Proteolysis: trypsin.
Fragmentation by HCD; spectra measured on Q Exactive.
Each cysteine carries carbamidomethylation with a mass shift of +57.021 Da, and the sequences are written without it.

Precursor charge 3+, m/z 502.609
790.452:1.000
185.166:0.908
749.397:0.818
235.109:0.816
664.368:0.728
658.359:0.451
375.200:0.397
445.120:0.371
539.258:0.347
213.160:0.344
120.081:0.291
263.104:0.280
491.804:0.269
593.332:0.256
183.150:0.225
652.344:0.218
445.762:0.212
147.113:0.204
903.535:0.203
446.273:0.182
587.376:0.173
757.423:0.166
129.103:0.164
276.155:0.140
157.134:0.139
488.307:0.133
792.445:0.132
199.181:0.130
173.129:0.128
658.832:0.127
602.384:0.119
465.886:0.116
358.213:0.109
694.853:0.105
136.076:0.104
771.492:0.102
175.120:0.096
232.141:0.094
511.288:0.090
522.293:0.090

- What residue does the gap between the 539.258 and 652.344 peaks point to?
  That is a gap of 113.086, so it matches leucine or isoleucine (L/I) (residue mass 113.084).

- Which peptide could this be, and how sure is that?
  GDKPIFVPLSNYR - high, 99%

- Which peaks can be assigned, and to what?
  175.120 → y1
539.258 → y4
652.344 → y5
749.397 → y6
375.200 → y6^2
511.288 → b5
658.359 → b6
757.423 → b7
358.213 → PIF internal
120.081 → Imm-F
136.076 → Imm-Y

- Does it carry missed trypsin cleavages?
  It has none.

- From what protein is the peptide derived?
  Napsin-A (NAPSA, O96009), residues 62 to 74.